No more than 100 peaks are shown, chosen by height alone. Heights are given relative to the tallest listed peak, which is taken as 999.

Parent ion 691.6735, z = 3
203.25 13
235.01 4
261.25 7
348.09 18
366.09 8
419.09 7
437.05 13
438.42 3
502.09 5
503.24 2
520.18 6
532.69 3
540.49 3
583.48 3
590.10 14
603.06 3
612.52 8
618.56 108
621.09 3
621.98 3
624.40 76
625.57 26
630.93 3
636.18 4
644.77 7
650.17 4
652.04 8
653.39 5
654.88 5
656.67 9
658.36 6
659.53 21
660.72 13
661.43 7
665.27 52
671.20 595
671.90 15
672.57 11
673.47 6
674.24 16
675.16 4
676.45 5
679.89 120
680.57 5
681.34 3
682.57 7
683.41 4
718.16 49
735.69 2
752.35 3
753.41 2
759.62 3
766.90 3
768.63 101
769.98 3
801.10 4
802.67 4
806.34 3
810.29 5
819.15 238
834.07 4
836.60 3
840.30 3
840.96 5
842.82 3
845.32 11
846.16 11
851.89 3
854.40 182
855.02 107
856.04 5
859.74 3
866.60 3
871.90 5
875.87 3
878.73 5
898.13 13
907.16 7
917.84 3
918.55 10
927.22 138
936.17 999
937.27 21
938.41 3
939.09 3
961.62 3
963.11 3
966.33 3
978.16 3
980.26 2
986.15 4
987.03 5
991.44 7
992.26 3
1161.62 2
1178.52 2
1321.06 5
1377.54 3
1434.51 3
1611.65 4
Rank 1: TTYATTNAAAQQVGYRDNK
Match probability: 99%
Close rivals: none close
Formula: C87H137N27O32; Calculated mass: 2071.9923 Da; Share of listed intensity explained: 57%; Bonds covered: 5 of 18; Neutral mass: 2071.999 Da; Stretches of unproven order: N7-K19
Identified fragments:
618.56,y17-H2O+++
624.40,y17+++
718.16,y13++
768.63,y14++
819.15,y15++
854.40,y16++
927.22,y17-H2O++
936.17,y17++

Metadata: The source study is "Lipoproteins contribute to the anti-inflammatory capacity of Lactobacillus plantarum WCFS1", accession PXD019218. Taxon: Lactiplantibacillus plantarum WCFS1. Enzyme used for proteolysis: trypsin. The instrument in this experiment was LTQ Orbitrap; ions were fragmented by CID. Expect fragment mass errors of up to 0.5 m/z.